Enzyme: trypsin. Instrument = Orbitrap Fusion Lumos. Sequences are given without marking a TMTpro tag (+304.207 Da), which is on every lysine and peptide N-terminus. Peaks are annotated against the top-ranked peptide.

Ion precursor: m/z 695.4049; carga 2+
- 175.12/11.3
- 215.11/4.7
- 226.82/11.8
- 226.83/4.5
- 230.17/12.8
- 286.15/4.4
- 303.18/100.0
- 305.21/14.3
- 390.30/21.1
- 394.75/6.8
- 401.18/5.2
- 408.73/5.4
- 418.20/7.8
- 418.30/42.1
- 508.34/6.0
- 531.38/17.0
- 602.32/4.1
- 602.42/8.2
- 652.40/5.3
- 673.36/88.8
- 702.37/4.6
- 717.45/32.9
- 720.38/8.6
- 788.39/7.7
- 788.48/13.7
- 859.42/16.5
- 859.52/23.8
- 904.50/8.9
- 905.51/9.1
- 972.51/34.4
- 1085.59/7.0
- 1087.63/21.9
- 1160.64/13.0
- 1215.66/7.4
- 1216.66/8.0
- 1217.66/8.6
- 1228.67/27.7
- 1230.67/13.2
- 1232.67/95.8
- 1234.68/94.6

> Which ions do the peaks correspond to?
y(1) (175.12) | y(3) (303.18) | y(4) (418.20) | y(6) (602.32) | y(7) (673.36) | y(8) (788.39) | y(9) (859.42) | y(10) (972.51) | b(1) (418.30) | b(2) (531.38) | b(3) (602.42) | b(4) (717.45) | b(5) (788.48) | b(6) (859.52) | b(8) (1087.63) | y(2)-NH3 (215.11) | y(3)-NH3 (286.15) | y(4)-NH3 (401.18) | a(1) (390.30) | tag ion (305.21)

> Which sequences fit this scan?
IIADAAIDAGR
Reliability: high